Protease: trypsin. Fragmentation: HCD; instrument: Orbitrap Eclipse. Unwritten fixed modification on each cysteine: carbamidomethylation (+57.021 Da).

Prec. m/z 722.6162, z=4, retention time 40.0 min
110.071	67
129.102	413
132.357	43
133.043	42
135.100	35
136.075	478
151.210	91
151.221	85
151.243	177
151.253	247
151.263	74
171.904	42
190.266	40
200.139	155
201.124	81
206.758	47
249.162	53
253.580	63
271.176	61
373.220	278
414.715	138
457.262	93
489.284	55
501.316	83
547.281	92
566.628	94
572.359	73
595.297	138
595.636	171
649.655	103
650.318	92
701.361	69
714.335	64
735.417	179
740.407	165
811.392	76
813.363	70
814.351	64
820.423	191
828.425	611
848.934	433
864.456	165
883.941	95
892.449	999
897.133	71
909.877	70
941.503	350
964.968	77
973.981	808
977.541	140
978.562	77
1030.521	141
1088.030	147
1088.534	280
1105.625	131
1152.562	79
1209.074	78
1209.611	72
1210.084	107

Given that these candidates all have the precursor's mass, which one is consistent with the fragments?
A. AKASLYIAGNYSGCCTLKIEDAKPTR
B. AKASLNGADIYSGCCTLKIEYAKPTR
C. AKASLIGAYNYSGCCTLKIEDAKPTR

B fits best.

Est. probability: 99%
What each peak is: immonium C(cam) 133.04; immonium Y 136.08; b2 200.14; internal SL 201.12; b3 271.18; y3 373.22; b9^2 414.72; y8^2 489.28; y4 501.32; y13^3 547.28; y5 572.36; y15^3 595.30; y15^3 13C 595.64; y16^3 649.66; y6 735.42; y12^2 740.41; b9-NH3 811.39; y13^2 820.42; b9 828.43; y14^2 848.93; y7 864.46; y15-NH3^2 883.94; y15^2 892.45; b10 941.50; y16-H2O^2 964.97; y16^2 973.98; y8 977.54; y17^2 1030.52; y18^2 1088.03; y18^2 13C 1088.53; y9 1105.63; y21^2 1209.07